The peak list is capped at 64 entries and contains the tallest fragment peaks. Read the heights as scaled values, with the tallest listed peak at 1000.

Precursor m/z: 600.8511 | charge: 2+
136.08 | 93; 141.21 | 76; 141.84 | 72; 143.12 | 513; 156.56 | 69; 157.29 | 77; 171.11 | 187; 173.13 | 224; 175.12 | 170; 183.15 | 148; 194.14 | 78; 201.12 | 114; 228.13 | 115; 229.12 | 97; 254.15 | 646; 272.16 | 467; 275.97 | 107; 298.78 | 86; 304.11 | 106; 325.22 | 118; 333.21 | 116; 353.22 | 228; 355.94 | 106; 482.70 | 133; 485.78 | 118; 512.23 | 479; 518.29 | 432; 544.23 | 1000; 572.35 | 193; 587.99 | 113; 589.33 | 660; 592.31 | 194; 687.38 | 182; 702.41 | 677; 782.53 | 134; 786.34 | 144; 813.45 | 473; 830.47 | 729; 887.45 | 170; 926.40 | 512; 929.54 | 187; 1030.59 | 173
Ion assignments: 333.21 (y3), 518.29 (y5), 589.33 (y6), 702.41 (y7), 830.47 (y8), 929.54 (y9), 1030.59 (y10), 171.11 (b2), 272.16 (b3), 813.45 (y8-NH3), 254.15 (b3-H2O), 353.22 (b4-H2O), 143.12 (a2), 173.13 (int. TV-CO), 201.12 (int. TV), 228.13 (int. VQ)
Potential peptides: {"GITVQLAGQSVK": 0.99}
Calculated mass: 1199.6874 Da; Error: +0.2 ppm; Explained intensity: 55%; Bond coverage: 7 of 11; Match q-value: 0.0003; Protein: Large ribosomal subunit protein uL6 (rplF, A0A2K8UDL0); Position in protein: 14-25; Protein's organism: Candidatus Thiodictyon; Observed mass: 1199.688 Da; Order not fixed by the main ion series: G1-I2, G8-Q9, S10-K12

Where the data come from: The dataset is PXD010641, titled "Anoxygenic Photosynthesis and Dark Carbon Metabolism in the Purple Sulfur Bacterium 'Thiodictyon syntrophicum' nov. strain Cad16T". The specimen is from Candidatus Thiodictyon syntrophicum str. Cad16. The peptides result from digestion with trypsin. Instrument and fragmentation method: Q Exactive, HCD.